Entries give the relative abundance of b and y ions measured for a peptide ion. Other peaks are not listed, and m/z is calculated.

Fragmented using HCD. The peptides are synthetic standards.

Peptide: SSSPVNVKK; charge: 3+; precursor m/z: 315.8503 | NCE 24
{147.113, 14} y1+
{175.071, 26} b2+
{275.208, 7} y2+
{294.197, 3} y5++
{342.724, 100} y6++
{359.156, 1} b4+
{374.276, 5} y3+
{386.240, 50} y7++
{429.756, 7} y8++
{488.319, 26} y4+
{587.388, 27} y5+
{684.440, 28} y6+

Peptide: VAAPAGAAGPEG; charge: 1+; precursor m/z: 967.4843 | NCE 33
{171.113, 2} b2+
{339.203, 3} b4+
{430.193, 77} y5+
{467.261, 40} b6+
{501.230, 39} y6+
{538.298, 24} b7+
{629.289, 14} y8+
{726.342, 2} y9+
{797.379, 100} y10+
{868.416, 8} y11+

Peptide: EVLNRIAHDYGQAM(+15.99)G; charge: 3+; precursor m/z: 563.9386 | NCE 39
{223.075, 45} y2+
{229.118, 31} b2+
{294.112, 9} y3+
{342.202, 7} b3+
{467.267, 27} b8++
{524.780, 100} b9++
{606.312, 38} b10++
{612.346, 24} b5+
{634.823, 94} b11++
{698.852, 59} b12++
{725.430, 18} b6+
{734.371, 13} b13++
{796.468, 52} b7+
{933.526, 19} b8+
{1048.553, 18} b9+
{1268.638, 9} b11+

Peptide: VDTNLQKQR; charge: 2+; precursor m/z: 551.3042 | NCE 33
{175.119, 20} y1+
{215.103, 35} b2+
{303.178, 23} y2+
{316.150, 7} b3+
{336.711, 6} y5++
{393.733, 17} y6++
{430.193, 6} b4+
{431.272, 35} y3+
{444.257, 100} y7++
{501.770, 62} y8++
{543.277, 15} b5+
{559.331, 66} y4+
{671.336, 2} b6+
{672.415, 45} y5+
{786.458, 39} y6+
{887.506, 44} y7+
{927.489, 2} b8+
{1002.533, 30} y8+

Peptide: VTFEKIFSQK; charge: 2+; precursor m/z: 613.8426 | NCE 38
{147.113, 48} y1+
{201.123, 48} b2+
{275.171, 16} y2+
{348.192, 10} b3+
{362.203, 75} y3+
{375.729, 10} y6++
{440.250, 9} y7++
{477.234, 14} b4+
{509.272, 100} y4+
{513.785, 20} y8++
{564.308, 27} y9++
{605.329, 21} b5+
{622.356, 73} y5+
{718.413, 14} b6+
{750.451, 68} y6+
{865.482, 4} b7+
{879.493, 68} y7+
{1026.562, 50} y8+
{1127.609, 19} y9+

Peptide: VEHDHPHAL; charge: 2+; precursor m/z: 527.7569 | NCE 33
{203.139, 21} y2+
{229.118, 36} b2+
{340.198, 47} y3+
{366.177, 29} b3+
{413.701, 100} y7++
{426.691, 42} b7++
{437.251, 91} y4+
{481.204, 40} b4+
{618.263, 44} b5+
{689.337, 36} y6+
{826.395, 39} y7+

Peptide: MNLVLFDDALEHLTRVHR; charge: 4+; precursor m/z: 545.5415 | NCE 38
{175.119, 55} y1+
{246.091, 92} b2+
{261.165, 7} y6+++
{306.851, 1} y7+++
{312.178, 6} y2+
{334.701, 1} y5++
{359.175, 35} b3+
{387.560, 1} y9+++
{391.243, 4} y6++
{411.246, 9} y3+
{449.581, 1} y11+++
{458.243, 5} b4+
{459.773, 41} y7++
{524.294, 29} y8++
{567.347, 1} y4+
{571.327, 3} b5+
{580.836, 30} y9++
{616.355, 81} y10++
{668.395, 3} y5+
{673.868, 71} y11++
{731.381, 100} y12++
{781.479, 3} y6+
{804.916, 95} y13++
{861.458, 53} y14++
{910.992, 11} y15++
{918.538, 4} y7+

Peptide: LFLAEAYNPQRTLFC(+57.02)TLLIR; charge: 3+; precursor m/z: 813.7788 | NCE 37
{175.119, 41} y1+
{261.160, 96} b2+
{288.203, 6} y2+
{374.244, 16} b3+
{401.287, 7} y3+
{514.371, 6} y4+
{615.419, 6} y5+
{759.435, 39} y12++
{775.449, 4} y6+
{816.456, 32} y13++
{897.988, 45} y14++
{922.518, 19} y7+
{933.506, 67} y15++
{998.028, 67} y16++
{1033.546, 100} y17++
{1035.602, 9} y8+
{1090.088, 90} y18++
{1136.650, 16} y9+
{1163.622, 16} y19++